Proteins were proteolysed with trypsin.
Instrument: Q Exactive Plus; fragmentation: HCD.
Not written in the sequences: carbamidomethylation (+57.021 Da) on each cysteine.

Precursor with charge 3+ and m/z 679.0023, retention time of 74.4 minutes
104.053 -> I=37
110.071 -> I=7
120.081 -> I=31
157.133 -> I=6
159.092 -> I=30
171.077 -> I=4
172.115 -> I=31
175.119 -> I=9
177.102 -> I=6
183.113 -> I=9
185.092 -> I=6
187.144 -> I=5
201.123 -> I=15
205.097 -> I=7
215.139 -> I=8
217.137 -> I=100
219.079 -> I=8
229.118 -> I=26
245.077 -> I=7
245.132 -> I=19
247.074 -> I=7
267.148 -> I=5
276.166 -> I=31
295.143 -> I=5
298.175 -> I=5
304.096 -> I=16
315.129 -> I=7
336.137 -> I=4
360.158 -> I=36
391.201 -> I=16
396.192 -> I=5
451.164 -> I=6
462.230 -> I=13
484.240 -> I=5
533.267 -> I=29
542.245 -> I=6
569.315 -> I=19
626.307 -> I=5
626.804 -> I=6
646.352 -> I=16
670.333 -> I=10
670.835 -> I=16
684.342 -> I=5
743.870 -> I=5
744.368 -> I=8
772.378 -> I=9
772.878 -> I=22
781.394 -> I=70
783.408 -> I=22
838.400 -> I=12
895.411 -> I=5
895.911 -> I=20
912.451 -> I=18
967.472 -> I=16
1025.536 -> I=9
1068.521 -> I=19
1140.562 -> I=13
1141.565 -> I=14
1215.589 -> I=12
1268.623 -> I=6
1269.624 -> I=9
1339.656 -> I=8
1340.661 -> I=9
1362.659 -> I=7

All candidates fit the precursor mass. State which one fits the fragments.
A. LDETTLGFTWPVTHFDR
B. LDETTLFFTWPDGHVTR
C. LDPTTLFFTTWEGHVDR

B
Matched b and y ion counts: 3 for A, 12 for B and 2 for C.

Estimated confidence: 99%
Fragment assignments: y1 (175.119), y2 (276.166), y5 (569.315), y6 (684.342), y7 (781.394), y7 2+ (391.201), y8 2+ (484.240), y10 (1215.589), y11 (1362.659), b2 (229.118), b8 (967.472), b9 (1068.521), b5-H2O (542.245), a2 (201.123), int(FFT) (396.192), imm H (110.071), imm F (120.081), imm W (159.092)